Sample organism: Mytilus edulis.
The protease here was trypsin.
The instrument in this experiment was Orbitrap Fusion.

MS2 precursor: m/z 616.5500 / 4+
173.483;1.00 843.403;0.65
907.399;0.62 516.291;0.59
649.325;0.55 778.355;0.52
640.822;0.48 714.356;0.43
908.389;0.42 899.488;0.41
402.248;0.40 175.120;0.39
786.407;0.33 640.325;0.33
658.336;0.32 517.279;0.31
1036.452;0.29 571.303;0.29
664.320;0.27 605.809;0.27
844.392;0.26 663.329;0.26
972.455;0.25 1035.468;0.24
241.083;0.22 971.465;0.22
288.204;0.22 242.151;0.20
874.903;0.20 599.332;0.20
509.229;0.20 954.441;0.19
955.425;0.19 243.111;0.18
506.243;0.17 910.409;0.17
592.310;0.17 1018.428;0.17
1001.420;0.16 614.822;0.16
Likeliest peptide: DK[+58.0055]NKLEIQNSSIQEDM[+15.9949]NNLR
How sure: very low, 35%
Could also be: DKNK[+58.0055]LEIQNSSIQEDM[+15.9949]NNLR [very low, 35%]
Too few site-determining ions to place the modification firmly.
Interpreted peaks for the leading candidate:
173.483;1.00[n/a] 843.403;0.65[y7-CH4SO]
907.399;0.62[y7] 516.291;0.59[y4]
649.325;0.55[b11-H2O++] 778.355;0.52[y6]
640.822;0.48[n/a] 714.356;0.43[y6-CH4SO]
908.389;0.42[n/a] 899.488;0.41[b7]
402.248;0.40[y3] 175.120;0.39[y1]
786.407;0.33[b6] 640.325;0.33[n/a]
658.336;0.32[b11++] 517.279;0.31[n/a]
1036.452;0.29[n/a] 571.303;0.29[b9++]
664.320;0.27[n/a] 605.809;0.27[b10-H2O++]
844.392;0.26[n/a] 663.329;0.26[y5]
972.455;0.25[n/a] 1035.468;0.24[y8]
241.083;0.22[n/a] 971.465;0.22[y8-CH4SO]
288.204;0.22[y2] 242.151;0.20[IQ internal]
874.903;0.20[n/a] 599.332;0.20[y5-CH4SO]
509.229;0.20[y8-H2O++] 954.441;0.19[n/a]
955.425;0.19[n/a] 243.111;0.18[QN internal]
506.243;0.17[n/a] 910.409;0.17[n/a]
592.310;0.17[n/a] 1018.428;0.17[y8-NH3]
1001.420;0.16[n/a] 614.822;0.16[b10++]